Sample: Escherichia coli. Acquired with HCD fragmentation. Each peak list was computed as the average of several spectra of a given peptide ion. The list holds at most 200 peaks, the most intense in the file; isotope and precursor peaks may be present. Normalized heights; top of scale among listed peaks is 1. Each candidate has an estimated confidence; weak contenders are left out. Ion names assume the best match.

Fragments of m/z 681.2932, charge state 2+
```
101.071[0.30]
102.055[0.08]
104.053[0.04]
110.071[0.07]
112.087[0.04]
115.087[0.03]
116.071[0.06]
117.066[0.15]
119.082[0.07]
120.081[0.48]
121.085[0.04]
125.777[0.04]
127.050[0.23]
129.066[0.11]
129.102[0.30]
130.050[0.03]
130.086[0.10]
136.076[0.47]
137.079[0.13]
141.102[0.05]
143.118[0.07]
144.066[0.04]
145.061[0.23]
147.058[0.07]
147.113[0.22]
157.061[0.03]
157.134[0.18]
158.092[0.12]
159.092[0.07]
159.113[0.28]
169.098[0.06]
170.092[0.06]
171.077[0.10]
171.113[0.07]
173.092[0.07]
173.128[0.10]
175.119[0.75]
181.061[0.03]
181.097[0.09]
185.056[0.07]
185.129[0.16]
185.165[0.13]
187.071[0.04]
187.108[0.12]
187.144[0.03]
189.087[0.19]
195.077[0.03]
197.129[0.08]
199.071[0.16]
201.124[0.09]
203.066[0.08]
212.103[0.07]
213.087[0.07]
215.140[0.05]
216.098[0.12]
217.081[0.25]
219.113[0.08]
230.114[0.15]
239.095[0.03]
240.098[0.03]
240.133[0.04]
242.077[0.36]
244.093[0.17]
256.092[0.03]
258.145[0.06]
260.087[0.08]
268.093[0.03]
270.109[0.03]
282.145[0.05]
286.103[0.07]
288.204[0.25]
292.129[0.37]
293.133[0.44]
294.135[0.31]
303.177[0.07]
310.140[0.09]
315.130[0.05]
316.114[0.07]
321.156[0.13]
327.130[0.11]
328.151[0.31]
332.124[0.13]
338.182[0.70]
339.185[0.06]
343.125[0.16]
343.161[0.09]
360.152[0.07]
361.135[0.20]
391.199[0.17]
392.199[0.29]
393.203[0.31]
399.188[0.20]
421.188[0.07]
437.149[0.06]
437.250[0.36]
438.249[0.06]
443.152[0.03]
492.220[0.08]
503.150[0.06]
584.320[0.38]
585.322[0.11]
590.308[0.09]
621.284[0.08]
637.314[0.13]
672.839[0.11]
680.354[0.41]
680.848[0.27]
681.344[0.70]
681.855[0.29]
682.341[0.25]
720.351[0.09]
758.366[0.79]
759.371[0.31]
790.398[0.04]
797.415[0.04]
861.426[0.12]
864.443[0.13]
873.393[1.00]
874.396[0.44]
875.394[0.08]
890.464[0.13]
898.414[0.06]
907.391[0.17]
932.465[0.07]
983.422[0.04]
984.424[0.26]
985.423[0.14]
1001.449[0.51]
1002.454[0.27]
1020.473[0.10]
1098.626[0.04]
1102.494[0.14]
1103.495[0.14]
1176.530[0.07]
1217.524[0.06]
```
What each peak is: 175.119 -> y1 +R | 338.182 -> y2 +Y | 437.250 -> y3 +V | 584.320 -> y4 +F | 758.366 -> y5 +C(pam) | 873.393 -> y6 +D | 1001.449 -> y7 +Q | 1102.494 -> y8 +T | 1217.524 -> y9 +D | 145.061 -> b2 +GS | 260.087 -> b3 +D | 361.135 -> b4 +T | 158.092 -> y1-NH3 | 321.156 -> y2-NH3 | 984.424 -> y7-NH3 | 492.220 -> y7-H2O(2+) | 127.050 -> b2-H2O | 242.077 -> b3-H2O | 343.125 -> b4-H2O | 117.066 -> a2 | 185.056 -> int SD-H2O | 189.087 -> int DT-CO | 199.071 -> int DT-H2O | 203.066 -> int SD | 212.103 -> int TQ-H2O | 216.098 -> int QD-CO | 217.081 -> int DT | 230.114 -> int TQ | 244.093 -> int QD | 421.188 -> int C(pam)FV | 437.149 -> int DC(pam)F | 101.071 -> Imm-Q | 112.087 -> Imm-R-NH3 | 120.081 -> Imm-F | 136.076 -> Imm-Y | 121.085 -> Imm-F+i | 137.079 -> Imm-Y+i | 339.185 -> y2+i | 438.249 -> y3+i | 585.322 -> y4+i | 759.371 -> y5+i | 874.396 -> y6+i | 875.394 -> y6+2i | 985.423 -> y7-NH3+i | 1002.454 -> y7+i | 1103.495 -> y8+i
Top candidate: GSDTQDC(pam)FVYR (prob. 99%)
Modified residues: propionamide on C7 | Theoretical neutral mass: 1360.5718 Da | Matched intensity: 51% | Protein's organism: Escherichia coli